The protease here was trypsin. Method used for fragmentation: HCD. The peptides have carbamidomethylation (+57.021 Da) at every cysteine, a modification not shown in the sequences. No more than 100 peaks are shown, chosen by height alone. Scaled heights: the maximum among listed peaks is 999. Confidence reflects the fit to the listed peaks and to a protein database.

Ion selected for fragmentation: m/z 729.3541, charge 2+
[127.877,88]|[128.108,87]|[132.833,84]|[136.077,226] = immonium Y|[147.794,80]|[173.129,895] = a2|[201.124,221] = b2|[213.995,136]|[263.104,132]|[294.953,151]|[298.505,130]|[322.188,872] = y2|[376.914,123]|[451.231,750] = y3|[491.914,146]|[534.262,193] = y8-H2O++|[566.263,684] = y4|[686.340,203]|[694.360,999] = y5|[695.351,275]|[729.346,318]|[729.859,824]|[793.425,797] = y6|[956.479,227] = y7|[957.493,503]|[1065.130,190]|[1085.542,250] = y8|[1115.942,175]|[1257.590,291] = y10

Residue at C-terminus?
Residue: arginine (R).

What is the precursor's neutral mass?
Mass (neutral) 1456.694 Da, computed as (m/z − 1.00728) × 2.

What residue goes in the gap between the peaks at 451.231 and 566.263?
For a gap of 115.032, the match is aspartate (D), with residue mass 115.027.

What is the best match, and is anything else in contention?
SLGDQ(deam)YVKDEFR
Posterior probability: 99%